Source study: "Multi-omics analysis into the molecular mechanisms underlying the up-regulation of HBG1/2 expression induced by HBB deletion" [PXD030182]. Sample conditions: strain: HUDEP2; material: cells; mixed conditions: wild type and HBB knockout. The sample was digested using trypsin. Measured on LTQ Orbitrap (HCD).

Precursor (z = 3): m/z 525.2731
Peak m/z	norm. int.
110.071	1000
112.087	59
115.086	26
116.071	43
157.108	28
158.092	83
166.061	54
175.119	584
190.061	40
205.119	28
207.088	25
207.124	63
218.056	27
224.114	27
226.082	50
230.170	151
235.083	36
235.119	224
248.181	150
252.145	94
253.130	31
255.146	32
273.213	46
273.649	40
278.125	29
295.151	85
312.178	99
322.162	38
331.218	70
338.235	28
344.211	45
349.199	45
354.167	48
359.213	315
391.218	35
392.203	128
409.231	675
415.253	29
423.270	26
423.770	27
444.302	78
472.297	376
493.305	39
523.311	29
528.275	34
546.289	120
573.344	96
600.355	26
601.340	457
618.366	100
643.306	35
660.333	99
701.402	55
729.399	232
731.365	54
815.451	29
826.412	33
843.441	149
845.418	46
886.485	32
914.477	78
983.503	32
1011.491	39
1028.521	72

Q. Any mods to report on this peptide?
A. Yes. The peptide carries the following: a TMT 6/10/11-plex tag on the N-terminus.

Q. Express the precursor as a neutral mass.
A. 1572.797 Da, which is the difference m/z − 1.00728 multiplied by 3.

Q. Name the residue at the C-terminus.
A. That is arginine (R).

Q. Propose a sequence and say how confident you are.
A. (+229.16)-ELEQNANHPHR [confident, 99%]

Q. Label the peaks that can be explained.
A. immonium H at 110.071; immonium R-NH3 at 112.087; y1-H2O at 157.108; y1-NH3 at 158.092; y1 at 175.119; y3(2+) at 205.119; internal HP-CO at 207.124; tag ion at 230.170; internal HP at 235.119; y4(2+) at 273.649; y2-NH3 at 295.151; y2 at 312.178; a1 at 331.218; b1 at 359.213; y3-H2O at 391.218; y3-NH3 at 392.203; y3 at 409.231; a2 at 444.302; b2 at 472.297; y4 at 546.289; a3 at 573.344; b3 at 601.340; y5-NH3 at 643.306; y5 at 660.333; a4 at 701.402; b4 at 729.399; y6 at 731.365; a5 at 815.451; b5-NH3 at 826.412; b5 at 843.441; y7 at 845.418; a6 at 886.485; b6 at 914.477; b7-NH3 at 1011.491; b7 at 1028.521

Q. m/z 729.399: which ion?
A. mz=729.399; ion=b4; description=the first 4 residues (ELEQ), charge 1+

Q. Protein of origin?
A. BAG family molecular chaperone regulator 5 (BAG5, Q9UL15), residues 81 to 91.

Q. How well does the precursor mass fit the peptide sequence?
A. Error in ppm: +0.9 (calculated m/z 525.2726).

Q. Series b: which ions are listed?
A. b1, b2, b3, b4, b5, b6 and b7.